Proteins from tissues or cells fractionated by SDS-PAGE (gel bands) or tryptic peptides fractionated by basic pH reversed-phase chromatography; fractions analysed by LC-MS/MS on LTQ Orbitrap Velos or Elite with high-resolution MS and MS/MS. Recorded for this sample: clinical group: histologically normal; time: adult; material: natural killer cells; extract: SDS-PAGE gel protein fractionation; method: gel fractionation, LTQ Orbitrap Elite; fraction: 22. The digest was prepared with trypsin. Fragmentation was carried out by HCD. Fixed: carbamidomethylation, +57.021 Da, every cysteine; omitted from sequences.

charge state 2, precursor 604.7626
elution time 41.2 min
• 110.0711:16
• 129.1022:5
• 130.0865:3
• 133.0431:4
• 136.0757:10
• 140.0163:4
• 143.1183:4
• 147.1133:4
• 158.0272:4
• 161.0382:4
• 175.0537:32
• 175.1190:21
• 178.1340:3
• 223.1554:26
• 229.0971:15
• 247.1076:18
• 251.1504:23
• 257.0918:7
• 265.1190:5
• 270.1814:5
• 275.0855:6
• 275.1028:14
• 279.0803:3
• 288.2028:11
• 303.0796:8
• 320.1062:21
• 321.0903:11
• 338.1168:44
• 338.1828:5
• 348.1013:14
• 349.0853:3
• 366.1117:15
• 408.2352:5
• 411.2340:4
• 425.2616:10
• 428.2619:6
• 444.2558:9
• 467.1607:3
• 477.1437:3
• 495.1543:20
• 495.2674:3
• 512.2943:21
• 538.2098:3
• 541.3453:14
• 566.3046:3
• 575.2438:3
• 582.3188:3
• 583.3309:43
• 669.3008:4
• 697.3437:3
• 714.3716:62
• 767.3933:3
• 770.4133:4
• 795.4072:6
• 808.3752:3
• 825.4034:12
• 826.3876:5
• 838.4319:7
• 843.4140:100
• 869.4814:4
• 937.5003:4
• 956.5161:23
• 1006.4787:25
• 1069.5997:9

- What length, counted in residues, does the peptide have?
  Residues: 9.

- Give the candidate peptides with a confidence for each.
  [Acetyl]-CYEMASHLR
P(correct): 0.99
Also possible: none

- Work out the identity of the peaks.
  y7: 843.4140
y6: 714.3716
a2: 338.1168
y5: 583.3309
a1: 175.0537
internal HL-CO: 223.1554
y8: 1006.4787
internal HL: 251.1504
y1: 175.1190
y4: 512.2943
b3: 495.1543
Imm-H: 110.0711
b2: 366.1117
b2-H2O: 348.1013
y7-H2O: 825.4034
y2: 288.2028
Imm-Y: 136.0757
y3: 425.2616
internal SHL: 338.1828
y3-NH3: 408.2352
y7-NH3: 826.3876
Imm-C(cam): 133.0431
b3-H2O: 477.1437
y6-NH3: 697.3437
y4-NH3: 495.2674
y5-NH3: 566.3046
a3: 467.1607

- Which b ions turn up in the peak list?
  b2 and b3.

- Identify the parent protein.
  Profilin-1 (PFN1, P07737), residues 128 to 136.

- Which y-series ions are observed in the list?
  y1, y2, y3, y4, y5, y6, y7 and y8.